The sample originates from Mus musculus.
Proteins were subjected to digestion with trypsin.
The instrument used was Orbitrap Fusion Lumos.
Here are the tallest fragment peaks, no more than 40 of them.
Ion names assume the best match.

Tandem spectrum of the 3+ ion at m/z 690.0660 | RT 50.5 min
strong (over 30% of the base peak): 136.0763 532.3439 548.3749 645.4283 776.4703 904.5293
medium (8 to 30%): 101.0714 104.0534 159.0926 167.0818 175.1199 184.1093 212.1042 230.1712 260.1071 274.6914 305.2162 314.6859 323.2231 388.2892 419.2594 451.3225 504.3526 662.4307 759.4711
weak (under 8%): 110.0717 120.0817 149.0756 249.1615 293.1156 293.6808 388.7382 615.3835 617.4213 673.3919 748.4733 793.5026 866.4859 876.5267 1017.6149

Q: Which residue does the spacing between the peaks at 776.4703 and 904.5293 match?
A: A residue mass of 128.0586, that of glutamine (Q), matches the observed gap of 128.0590.

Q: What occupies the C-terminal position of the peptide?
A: K (lysine).

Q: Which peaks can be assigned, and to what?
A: imm. Q 101.0714, imm. M 104.0534, imm. Y 136.0763, internal PN-CO 184.1093, internal PN 212.1042, internal MQ 260.1071, y2++ 274.6914, internal YE 293.1156, cleaved tag 305.2162, b1 419.2594, y1 451.3225, a2 504.3526, b2 532.3439, y2 548.3749, b3 645.4283, a4 748.4733, y4 759.4711, b4 776.4703, b5 904.5293, b6 1017.6149

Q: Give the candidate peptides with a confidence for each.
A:
  [+304.2071]-NILMQLYEPNPK[+304.2071] - confident, 99%